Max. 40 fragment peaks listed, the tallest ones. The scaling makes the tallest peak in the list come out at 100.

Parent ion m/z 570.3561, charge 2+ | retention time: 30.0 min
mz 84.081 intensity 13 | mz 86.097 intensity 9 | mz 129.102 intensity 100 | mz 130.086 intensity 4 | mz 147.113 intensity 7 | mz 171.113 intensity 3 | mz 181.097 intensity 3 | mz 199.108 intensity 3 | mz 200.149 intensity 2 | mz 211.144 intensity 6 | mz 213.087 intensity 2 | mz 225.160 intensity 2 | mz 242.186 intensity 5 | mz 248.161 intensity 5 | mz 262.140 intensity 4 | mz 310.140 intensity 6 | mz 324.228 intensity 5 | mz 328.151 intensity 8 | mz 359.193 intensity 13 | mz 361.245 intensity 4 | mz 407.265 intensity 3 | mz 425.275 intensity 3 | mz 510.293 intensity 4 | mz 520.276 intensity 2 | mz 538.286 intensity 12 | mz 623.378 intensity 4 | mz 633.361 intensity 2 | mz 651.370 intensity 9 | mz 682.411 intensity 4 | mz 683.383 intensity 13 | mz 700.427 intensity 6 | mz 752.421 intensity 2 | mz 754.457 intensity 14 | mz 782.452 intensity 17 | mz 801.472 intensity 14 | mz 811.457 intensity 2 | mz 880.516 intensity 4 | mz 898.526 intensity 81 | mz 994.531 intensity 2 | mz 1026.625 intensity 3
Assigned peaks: 147.113: y1 +K, 248.161: y2 +T, 361.245: y3 +I, 700.427: y6 +EPL, 801.472: y7 +T, 898.526: y8 +P, 1026.625: y9 +K, 242.186: b2 +LK, 129.102: y1-H2O, 130.086: y1-NH3, 682.411: y6-H2O, 880.516: y8-H2O, 225.160: b2-NH3, 310.140: internal PTE-H2O, 324.228: internal PLI, 328.151: internal PTE, 425.275: internal PLIT, 538.286: internal PTEPL, 651.370: internal PTEPLI, 84.081: K-NH3 immonium, 86.097: L/I immonium
Shortlist: {"LKPTEPLITK": 0.99}
Theoretical neutral mass: 1138.6962 Da; Precursor error: +1.3 ppm; Bonds covered: 7 of 9; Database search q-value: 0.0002; Source protein: V-type ATP synthase alpha chain (atpA, A0A0B7GVM1); Location: 210-219; Precursor neutral mass: 1138.698 Da

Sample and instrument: Recorded for this sample: organism: Treponema phagedenis; material: cell pellet. Proteolysis: trypsin. What were the spectra measured on? Q Exactive.